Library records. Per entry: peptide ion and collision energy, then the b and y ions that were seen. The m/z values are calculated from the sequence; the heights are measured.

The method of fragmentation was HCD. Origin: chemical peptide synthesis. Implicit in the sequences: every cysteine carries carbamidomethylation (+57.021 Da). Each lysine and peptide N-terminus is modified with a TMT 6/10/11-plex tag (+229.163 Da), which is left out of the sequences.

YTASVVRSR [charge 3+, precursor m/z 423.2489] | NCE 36
#1 652.350		1.000 "b_4"
#2 565.318		0.817 "b_3"
#3 494.281		0.753 "b_2"
#4 175.119		0.484 "y_1"
#5 438.257		0.419 "y_8++"
#6 393.234		0.409 "b_1"
#7 547.314		0.301 "b_8++"
#8 262.151		0.269 "y_2"
#9 875.506		0.226 "y_8"
#10 751.419		0.204 "b_5"
#11 387.733		0.183 "y_7++"
#12 703.421		0.161 "y_6"
#13 517.320		0.118 "y_4"
#14 774.458		0.118 "y_7"
#15 352.214		0.086 "y_6++"
#16 616.389		0.086 "y_5"
#17 418.252		0.075 "y_3"
#18 503.798		0.075 "b_7++"
#19 259.164		0.065 "y_4++"
#20 308.698		0.054 "y_5++"
#21 850.487		0.043 "b_6"

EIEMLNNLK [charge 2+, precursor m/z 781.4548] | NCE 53
#1 359.213		1.000 "b_1"
#2 601.339		0.440 "b_3"
#3 472.297		0.270 "b_2"
#4 376.276		0.140 "y_1"
#5 732.380		0.090 "b_4"
#6 602.352		0.080 "y_8++"
#7 489.360		0.040 "y_2"
#8 845.464		0.010 "b_5"

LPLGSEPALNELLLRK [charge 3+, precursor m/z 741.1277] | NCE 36
#1 940.064		1.000 "y_15++"
#2 343.254		0.520 "b_1"
#3 698.448		0.280 "y_10++"
#4 834.996		0.180 "y_13++"
#5 1395.889		0.150 "y_10"
#6 826.487		0.130 "b_6"
#7 436.318		0.080 "y_5++"
#8 891.538		0.080 "y_14++"
#9 376.276		0.060 "y_1"
#10 1114.715		0.050 "y_7"
#11 553.391		0.030 "b_3"
#12 697.445		0.030 "b_5"
#13 806.485		0.030 "y_12++"
#14 994.577		0.030 "b_8"
#15 1227.799		0.030 "y_8"
#16 1668.985		0.030 "y_13"
#17 440.307		0.020 "b_2"
#18 610.413		0.020 "b_4"
#19 758.545		0.020 "y_4"
#20 762.969		0.020 "y_11++"
#21 871.629		0.020 "y_5"
#22 923.540		0.020 "b_7"
#23 1000.672		0.020 "y_6"
#24 1107.661		0.020 "b_9"
#25 1298.836		0.020 "y_9"
#26 1350.747		0.020 "b_11"
#27 1524.931		0.020 "y_11"
#28 532.377		0.010 "y_2"
#29 614.403		0.010 "y_8++"
#30 645.461		0.010 "y_3"
#31 1611.963		0.010 "y_12"

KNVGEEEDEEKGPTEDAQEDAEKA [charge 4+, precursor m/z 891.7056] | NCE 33
#1 891.462		1.000 "y_6"
#2 825.422		0.400 "b_16+++"
#3 647.393		0.180 "y_4"
#4 762.419		0.170 "y_5"
#5 849.101		0.130 "b_17+++"
#6 973.143		0.130 "b_20+++"
#7 447.313		0.120 "y_2"
#8 680.361		0.120 "b_8++"
#9 934.801		0.110 "b_19+++"
#10 576.355		0.090 "y_3"
#11 1090.558		0.090 "y_8"
#12 622.848		0.070 "b_7++"
#13 659.024		0.070 "b_11+++"
#14 787.079		0.070 "b_15+++"
#15 400.773		0.060 "b_3++"
#16 493.805		0.060 "b_5++"
#17 558.327		0.060 "b_6++"
#18 809.404		0.060 "b_10++"
#19 678.032		0.050 "b_12+++"
#20 744.883		0.050 "b_9++"
#21 1237.629		0.050 "b_16++"
#22 744.065		0.040 "b_14+++"
#23 988.033		0.040 "b_11++"
#24 1019.521		0.040 "y_7"
#25 1273.147		0.040 "b_17++"
#26 351.239		0.030 "b_2++"
#27 429.284		0.030 "b_4++"
#28 996.822		0.030 "b_21+++"
#29 1016.544		0.030 "b_12++"
#30 1103.050		0.030 "y_16++"
#31 294.218		0.020 "b_1++"
#32 974.007		0.020 "y_14++"
#33 1038.528		0.020 "y_15++"
#34 1039.837		0.020 "b_22+++"
#35 1160.563		0.020 "y_17++"
#36 1180.115		0.020 "b_15++"
#37 1205.585		0.020 "y_9"
#38 1382.638		0.020 "y_21++"
#39 587.428		0.010 "b_1"
#40 766.867		0.010 "y_12++"
#41 986.604		0.010 "b_5"
#42 1115.594		0.010 "b_14++"
#43 1337.177		0.010 "b_18++"
#44 1359.716		0.010 "b_8"
#45 1459.211		0.010 "b_20++"
#46 1589.749		0.010 "y_13"

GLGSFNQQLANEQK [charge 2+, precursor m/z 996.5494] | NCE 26
#1 504.334		1.000 "y_2"
#2 376.276		0.940 "y_1"
#3 818.457		0.900 "y_5"
#4 747.420		0.720 "y_4"
#5 400.276		0.650 "b_2"
#6 931.541		0.570 "y_6"
#7 1061.558		0.490 "b_8"
#8 1174.642		0.460 "b_9"
#9 633.377		0.430 "y_3"
#10 933.499		0.430 "b_7"
#11 805.441		0.410 "b_6"
#12 544.329		0.400 "b_4"
#13 691.398		0.390 "b_5"
#14 1245.679		0.320 "b_10"
#15 457.297		0.310 "b_3"
#16 1059.600		0.310 "y_7"
#17 1488.764		0.280 "b_12"
#18 287.192		0.260 "b_1"
#19 1301.701		0.220 "y_9"
#20 1592.823		0.190 "y_12"
#21 1616.823		0.180 "b_13"
#22 1187.658		0.170 "y_8"
#23 1359.722		0.160 "b_11"
#24 1448.770		0.110 "y_10"
#25 853.457		0.100 "y_13++"
#26 1535.802		0.080 "y_11"
#27 1705.907		0.050 "y_13"
#28 796.915		0.030 "y_12++"

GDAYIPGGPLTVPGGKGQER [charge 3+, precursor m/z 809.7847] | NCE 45
#1 636.319		1.000 "b_4"
#2 473.256		0.550 "b_3"
#3 749.403		0.490 "b_5"
#4 402.219		0.480 "b_2"
#5 1057.595		0.380 "y_8"
#6 960.499		0.190 "b_8"
#7 175.119		0.100 "y_1"
#8 903.477		0.090 "b_7"
#9 529.301		0.070 "y_8++"
#10 1156.664		0.050 "y_9"
#11 1257.711		0.050 "y_10"
#12 287.192		0.030 "b_1"
#13 489.242		0.030 "y_4"
#14 998.567		0.030 "b_17++"
#15 1678.944		0.030 "y_15"
#16 1370.795		0.020 "y_11"
#17 1524.826		0.020 "b_14"
#18 304.162		0.010 "y_2"
#19 432.220		0.010 "y_3"
#20 1581.891		0.010 "y_14"

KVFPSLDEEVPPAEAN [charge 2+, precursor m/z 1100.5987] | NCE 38
#1 598.283		1.000 "y_6"
#2 752.427		0.380 "b_9++"
#3 587.428		0.360 "b_1"
#4 687.905		0.330 "b_8++"
#5 833.565		0.330 "b_3"
#6 686.497		0.270 "b_2"
#7 501.230		0.190 "y_5"
#8 1503.846		0.190 "b_9"
#9 1245.761		0.130 "b_7"
#10 1374.803		0.080 "b_8"
#11 133.061		0.040 "y_1"
#12 801.961		0.040 "b_10++"
#13 1017.650		0.040 "b_5"
#14 1602.914		0.040 "b_10"
#15 204.098		0.030 "y_2"
#16 1130.734		0.030 "b_6"
#17 333.140		0.020 "y_3"
#18 404.178		0.010 "y_4"

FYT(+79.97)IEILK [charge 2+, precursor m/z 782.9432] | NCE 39
#1 376.276		1.000 "y_1"
#2 377.239		0.650 "b_1"
#3 489.360		0.450 "y_2"
#4 731.486		0.390 "y_4"
#5 602.444		0.320 "y_3"
#6 540.302		0.300 "b_2"
#7 844.570		0.300 "y_5"
#8 963.443		0.050 "b_5"

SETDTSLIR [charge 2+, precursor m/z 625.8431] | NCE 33
#1 175.119		1.000 "y_1"
#2 589.367		1.000 "y_5"
#3 662.319		0.950 "b_4"
#4 963.483		0.610 "b_7"
#5 850.399		0.590 "b_6"
#6 1076.567		0.350 "b_8"
#7 805.441		0.250 "y_7"
#8 934.484		0.190 "y_8"
#9 446.245		0.170 "b_2"
#10 317.202		0.140 "b_1"
#11 763.367		0.080 "b_5"
#12 288.203		0.050 "y_2"
#13 704.394		0.050 "y_6"
#14 488.319		0.040 "y_4"